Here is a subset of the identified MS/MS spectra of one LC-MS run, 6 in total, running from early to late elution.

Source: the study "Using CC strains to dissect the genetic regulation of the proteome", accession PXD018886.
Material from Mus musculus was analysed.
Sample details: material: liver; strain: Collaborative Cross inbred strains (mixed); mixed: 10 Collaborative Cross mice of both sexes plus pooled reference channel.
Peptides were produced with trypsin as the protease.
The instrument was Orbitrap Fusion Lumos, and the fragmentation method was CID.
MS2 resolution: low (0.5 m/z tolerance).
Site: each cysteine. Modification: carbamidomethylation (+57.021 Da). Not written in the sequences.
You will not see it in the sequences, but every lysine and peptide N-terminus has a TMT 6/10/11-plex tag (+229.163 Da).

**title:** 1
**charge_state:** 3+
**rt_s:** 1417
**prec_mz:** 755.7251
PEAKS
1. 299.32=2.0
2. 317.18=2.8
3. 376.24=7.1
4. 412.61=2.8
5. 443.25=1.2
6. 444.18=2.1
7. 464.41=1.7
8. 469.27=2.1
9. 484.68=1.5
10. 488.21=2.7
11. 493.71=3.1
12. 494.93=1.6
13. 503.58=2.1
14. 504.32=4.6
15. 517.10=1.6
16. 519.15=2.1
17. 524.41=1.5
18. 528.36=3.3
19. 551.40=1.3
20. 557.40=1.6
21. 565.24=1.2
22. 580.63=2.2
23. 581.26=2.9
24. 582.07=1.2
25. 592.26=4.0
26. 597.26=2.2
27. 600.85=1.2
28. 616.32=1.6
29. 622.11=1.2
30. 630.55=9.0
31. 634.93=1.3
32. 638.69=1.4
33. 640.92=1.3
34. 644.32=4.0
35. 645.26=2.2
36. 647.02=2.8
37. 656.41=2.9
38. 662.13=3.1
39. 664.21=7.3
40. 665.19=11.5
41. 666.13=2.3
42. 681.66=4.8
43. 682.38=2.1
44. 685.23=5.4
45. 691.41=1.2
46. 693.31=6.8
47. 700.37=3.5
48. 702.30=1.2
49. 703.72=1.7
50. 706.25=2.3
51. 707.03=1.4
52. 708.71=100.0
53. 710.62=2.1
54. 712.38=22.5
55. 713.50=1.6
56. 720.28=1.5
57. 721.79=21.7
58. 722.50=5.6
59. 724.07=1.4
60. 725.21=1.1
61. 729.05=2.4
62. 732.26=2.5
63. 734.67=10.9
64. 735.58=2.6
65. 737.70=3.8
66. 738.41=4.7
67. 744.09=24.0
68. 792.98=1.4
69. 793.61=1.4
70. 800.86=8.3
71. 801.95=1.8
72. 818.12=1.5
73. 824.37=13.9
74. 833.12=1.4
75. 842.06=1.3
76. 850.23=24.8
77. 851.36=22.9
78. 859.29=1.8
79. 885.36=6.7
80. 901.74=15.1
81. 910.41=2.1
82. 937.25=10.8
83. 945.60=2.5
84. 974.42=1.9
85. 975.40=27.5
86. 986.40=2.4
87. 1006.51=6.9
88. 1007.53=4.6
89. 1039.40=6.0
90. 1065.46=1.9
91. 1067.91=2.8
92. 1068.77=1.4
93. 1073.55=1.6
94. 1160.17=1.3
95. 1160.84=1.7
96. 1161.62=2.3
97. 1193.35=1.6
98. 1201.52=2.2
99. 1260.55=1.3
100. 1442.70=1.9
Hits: {"TITVSQDEGVRPSTTM[Oxidation]QGL": "secure"}
Peaks accounted for: 708.71 [b11++], 975.40 [b16++], 850.23 [y8], 901.74 [b15++], 630.55 [b10++], 800.86 [b13++], 1006.51 [y9], 1007.53 [y9 M+1], 644.32 [b4], 317.18 [y3], 645.26 [b4 M+1], 444.18 [b2]

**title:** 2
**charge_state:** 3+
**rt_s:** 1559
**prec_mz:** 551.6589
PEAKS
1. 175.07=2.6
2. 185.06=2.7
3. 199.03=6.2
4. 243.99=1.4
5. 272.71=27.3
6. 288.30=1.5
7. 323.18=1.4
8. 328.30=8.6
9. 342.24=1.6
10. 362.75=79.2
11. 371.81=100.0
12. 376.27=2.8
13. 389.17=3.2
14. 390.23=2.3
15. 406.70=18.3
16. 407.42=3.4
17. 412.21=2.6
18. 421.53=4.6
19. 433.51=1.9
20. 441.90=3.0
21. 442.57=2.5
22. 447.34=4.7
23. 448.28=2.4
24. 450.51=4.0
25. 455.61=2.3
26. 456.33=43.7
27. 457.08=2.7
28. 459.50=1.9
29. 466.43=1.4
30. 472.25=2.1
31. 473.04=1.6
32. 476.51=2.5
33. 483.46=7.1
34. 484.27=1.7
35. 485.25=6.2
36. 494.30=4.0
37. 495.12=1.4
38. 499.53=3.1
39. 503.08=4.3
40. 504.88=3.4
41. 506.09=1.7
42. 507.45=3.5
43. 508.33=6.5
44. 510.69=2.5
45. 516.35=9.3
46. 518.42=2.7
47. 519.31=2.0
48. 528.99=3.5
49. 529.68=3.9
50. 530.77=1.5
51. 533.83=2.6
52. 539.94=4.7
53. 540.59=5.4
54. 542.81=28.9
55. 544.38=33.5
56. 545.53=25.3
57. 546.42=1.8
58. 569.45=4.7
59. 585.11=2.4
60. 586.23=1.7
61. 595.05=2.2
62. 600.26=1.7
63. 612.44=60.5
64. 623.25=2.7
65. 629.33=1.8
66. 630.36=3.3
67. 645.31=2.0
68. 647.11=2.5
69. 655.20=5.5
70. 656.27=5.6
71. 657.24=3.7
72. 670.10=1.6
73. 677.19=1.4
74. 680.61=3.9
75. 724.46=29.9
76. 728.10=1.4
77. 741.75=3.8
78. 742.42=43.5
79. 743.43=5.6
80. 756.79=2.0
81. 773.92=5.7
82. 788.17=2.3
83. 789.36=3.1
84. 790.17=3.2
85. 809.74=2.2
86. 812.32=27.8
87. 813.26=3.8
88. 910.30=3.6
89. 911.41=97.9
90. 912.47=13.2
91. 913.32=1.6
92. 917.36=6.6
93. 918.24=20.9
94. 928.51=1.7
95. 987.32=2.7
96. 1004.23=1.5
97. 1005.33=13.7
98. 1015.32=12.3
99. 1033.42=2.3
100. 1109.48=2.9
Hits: {"IPENEVPTPAK": "secure"}
Peaks accounted for: 371.81 [y5++], 911.41 [b6], 362.75 [y5-H2O++], 456.33 [b6++], 742.42 [y5], 544.38 [y3], 724.46 [y5-H2O], 542.81 [y8++], 812.32 [b5], 272.71 [y3++], 406.70 [b5++], 912.47 [b6 M+1], 743.43 [y5 M+1], 813.26 [b5 M+1], 1109.48 [b8], 376.27 [y1]

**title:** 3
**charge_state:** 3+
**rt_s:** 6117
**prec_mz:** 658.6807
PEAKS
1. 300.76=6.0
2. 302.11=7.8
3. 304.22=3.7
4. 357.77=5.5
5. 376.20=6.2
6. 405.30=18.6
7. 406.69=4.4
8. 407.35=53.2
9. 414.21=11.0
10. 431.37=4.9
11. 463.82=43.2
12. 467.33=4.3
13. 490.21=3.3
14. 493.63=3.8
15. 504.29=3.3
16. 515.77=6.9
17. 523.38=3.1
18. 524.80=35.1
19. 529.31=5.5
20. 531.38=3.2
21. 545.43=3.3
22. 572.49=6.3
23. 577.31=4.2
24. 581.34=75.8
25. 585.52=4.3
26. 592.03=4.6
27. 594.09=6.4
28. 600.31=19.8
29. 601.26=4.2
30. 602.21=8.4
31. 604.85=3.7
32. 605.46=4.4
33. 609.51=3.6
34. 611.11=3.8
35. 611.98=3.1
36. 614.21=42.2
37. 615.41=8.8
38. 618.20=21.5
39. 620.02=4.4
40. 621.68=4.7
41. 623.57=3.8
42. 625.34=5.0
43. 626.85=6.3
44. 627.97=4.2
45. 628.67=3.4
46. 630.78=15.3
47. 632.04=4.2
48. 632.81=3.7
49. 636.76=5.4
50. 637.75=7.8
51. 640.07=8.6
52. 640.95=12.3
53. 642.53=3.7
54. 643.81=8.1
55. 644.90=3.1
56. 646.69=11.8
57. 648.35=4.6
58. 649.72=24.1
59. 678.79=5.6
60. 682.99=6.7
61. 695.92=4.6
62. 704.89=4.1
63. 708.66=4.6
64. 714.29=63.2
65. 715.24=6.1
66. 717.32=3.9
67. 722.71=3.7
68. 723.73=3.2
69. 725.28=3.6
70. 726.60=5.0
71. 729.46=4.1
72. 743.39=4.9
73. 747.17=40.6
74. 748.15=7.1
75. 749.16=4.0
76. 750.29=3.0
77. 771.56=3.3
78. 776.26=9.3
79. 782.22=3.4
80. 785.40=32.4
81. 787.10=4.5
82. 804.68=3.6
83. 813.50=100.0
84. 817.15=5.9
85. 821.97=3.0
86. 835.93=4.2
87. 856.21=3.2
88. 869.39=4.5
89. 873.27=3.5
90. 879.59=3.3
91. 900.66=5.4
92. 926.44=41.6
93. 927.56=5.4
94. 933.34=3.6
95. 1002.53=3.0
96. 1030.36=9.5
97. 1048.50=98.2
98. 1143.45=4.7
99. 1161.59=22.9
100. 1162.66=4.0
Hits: {"AIWNVIN[Deamidated]WENVTER": "secure"}
Peaks accounted for: 813.50 [b5], 1048.50 [y8], 581.34 [y9++], 714.29 [b4], 407.35 [b5++], 463.82 [b6++], 614.21 [b8++], 926.44 [b6], 747.17 [y6], 524.80 [y8++], 785.40 [b11++], 1161.59 [y9], 618.20 [y5], 600.31 [b3], 405.30 [y3], 630.78 [y10++], 414.21 [b2], 1030.36 [y8-H2O], 776.26 [b11-H2O++], 748.15 [y6 M+1], 715.24 [b4 M+1], 927.56 [b6 M+1], 1162.66 [y9 M+1], 304.22 [y2], 933.34 [y7], 504.29 [y4]

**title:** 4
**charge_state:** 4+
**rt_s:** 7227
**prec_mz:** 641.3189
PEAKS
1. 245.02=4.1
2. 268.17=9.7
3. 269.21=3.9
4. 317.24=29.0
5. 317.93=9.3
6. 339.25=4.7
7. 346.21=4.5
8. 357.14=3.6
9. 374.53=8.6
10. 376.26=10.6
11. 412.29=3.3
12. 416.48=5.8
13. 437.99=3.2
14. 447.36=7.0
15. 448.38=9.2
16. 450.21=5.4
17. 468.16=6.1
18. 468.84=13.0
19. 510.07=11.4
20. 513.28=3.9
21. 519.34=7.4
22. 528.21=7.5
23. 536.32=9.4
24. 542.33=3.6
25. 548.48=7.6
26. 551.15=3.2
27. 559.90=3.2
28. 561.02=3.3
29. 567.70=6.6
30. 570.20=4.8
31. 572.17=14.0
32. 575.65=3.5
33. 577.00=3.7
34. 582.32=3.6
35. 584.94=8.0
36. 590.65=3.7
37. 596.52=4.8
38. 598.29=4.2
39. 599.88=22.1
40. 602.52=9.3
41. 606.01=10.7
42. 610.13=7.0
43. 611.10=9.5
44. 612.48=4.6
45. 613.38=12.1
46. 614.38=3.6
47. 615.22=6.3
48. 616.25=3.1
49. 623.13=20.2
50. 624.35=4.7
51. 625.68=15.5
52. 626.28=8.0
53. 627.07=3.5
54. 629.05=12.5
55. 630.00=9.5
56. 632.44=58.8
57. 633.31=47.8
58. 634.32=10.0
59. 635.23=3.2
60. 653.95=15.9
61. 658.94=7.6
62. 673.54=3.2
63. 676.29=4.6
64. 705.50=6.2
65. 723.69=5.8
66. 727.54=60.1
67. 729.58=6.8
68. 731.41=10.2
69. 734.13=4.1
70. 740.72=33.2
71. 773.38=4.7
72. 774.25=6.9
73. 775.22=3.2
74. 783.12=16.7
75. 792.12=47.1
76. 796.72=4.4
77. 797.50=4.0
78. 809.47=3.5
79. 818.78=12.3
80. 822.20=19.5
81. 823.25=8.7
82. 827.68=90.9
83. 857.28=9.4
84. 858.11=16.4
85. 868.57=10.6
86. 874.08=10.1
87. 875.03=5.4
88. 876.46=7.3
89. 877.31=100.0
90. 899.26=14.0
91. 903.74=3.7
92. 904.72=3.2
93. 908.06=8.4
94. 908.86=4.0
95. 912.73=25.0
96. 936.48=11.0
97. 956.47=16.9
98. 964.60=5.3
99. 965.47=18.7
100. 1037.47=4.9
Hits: {"DAHMFWWLYYATNPCK picked at isotope +1": "probable", "DAHMFWWLYYATN[Deamidated]PCK": "outside chance"}
The extra dalton could be deamidation or an isotope peak.
Peaks accounted for (top candidate): 740.72 [b9++], 317.24 [a1 or y3++], 822.20 [b10++], 376.26 [y1], 731.41 [b9-H2O++], 536.32 [y2], 602.52 [b7++], 908.06 [b12++]

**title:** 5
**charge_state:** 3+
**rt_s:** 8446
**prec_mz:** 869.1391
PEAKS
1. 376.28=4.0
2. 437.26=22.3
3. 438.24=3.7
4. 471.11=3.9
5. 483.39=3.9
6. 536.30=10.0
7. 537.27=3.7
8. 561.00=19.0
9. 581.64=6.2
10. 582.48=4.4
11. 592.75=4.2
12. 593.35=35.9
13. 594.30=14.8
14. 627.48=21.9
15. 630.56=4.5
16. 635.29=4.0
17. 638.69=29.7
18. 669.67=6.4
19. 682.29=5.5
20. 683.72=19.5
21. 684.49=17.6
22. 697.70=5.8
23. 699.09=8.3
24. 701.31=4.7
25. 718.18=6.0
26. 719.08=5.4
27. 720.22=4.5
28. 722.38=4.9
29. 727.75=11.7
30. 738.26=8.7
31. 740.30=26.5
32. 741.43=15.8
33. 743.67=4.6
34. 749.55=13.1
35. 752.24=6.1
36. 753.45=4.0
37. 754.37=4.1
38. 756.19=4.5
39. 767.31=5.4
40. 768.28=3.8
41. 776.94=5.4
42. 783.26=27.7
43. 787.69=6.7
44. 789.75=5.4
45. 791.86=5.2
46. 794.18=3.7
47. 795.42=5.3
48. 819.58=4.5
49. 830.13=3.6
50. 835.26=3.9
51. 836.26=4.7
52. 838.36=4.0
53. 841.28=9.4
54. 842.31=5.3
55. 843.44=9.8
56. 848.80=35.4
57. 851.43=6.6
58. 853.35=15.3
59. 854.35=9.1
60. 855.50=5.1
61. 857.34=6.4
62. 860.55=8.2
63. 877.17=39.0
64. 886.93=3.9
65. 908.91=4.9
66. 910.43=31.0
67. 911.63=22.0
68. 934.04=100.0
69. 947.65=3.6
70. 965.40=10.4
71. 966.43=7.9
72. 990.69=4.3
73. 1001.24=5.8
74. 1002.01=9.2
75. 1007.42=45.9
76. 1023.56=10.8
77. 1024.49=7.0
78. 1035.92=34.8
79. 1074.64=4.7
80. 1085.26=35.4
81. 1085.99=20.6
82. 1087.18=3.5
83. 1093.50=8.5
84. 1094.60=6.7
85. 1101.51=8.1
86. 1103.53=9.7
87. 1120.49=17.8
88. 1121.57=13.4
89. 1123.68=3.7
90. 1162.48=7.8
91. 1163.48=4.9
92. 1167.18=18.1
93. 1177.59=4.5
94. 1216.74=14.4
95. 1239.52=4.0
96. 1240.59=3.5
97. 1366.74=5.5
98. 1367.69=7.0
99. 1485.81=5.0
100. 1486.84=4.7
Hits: {"PGSPAQVVQCISELGIFGVYVR": "secure"}
Peaks accounted for: 1007.42 [b17++], 877.17 [b15++], 593.35 [y5], 848.80 [b14++], 1085.26 [b19++], 1035.92 [b18++], 910.43 [y8], 740.30 [y6], 437.26 [y3], 627.48 [b10++], 683.72 [b11++], 741.43 [y6 M+1], 853.35 [y7], 594.30 [y5 M+1], 727.75 [b12++], 1023.56 [y9], 965.40 [b8], 536.30 [y4], 854.35 [y7 M+1], 1093.50 [b9], 966.43 [b8 M+1], 1024.49 [y9 M+1], 1094.60 [b9 M+1], 1366.74 [b11], 767.31 [b6], 791.86 [b13++], 722.38 [y6-H2O], 1239.52 [y11], 471.11 [b3], 537.27 [y4 M+1], 438.24 [y3 M+1], 1240.59 [y11 M+1]

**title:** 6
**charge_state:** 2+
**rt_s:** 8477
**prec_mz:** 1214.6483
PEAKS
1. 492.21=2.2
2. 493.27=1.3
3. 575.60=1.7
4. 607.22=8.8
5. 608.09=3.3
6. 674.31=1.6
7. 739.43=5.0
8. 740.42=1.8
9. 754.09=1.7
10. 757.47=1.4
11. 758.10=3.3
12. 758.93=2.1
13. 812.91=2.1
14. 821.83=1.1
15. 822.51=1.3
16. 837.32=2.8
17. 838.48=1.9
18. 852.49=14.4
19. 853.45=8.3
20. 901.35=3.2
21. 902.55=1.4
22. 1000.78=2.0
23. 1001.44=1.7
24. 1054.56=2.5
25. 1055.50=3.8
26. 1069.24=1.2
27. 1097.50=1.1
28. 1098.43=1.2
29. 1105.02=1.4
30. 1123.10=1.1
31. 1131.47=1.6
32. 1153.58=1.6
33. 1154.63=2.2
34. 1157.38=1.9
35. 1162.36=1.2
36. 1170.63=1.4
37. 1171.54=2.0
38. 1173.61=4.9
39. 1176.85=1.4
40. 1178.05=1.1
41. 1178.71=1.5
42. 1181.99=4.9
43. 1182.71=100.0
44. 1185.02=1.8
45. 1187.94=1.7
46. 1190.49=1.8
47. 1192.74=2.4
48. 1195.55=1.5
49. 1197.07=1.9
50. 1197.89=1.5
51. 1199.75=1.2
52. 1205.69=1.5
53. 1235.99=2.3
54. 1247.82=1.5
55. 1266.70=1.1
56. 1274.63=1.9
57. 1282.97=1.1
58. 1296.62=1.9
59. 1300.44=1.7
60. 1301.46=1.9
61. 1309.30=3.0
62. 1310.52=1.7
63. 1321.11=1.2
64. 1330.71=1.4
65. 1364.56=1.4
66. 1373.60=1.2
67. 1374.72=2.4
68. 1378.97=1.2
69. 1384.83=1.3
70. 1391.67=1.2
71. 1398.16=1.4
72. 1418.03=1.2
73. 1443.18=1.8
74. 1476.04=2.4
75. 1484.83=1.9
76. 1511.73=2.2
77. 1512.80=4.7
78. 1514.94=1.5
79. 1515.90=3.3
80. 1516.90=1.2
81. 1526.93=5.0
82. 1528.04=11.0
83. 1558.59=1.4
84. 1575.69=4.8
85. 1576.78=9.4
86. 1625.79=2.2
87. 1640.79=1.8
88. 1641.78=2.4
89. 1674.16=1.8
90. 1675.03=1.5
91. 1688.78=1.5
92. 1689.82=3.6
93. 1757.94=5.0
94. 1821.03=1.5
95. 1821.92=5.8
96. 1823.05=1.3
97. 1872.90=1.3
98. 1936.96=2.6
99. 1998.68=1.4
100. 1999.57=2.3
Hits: {"FDDM[Oxidation]FPYLVSDIPIQLLR picked at isotope +1": "probable"}
Peaks accounted for: 852.49 [y7], 607.22 [b3], 853.45 [y7 M+1], 739.43 [y6], 1526.93 [y13], 1575.69 [b11], 608.09 [b3 M+1], 901.35 [b5], 1054.56 [y9], 492.21 [b2], 740.42 [y6 M+1], 902.55 [b5 M+1]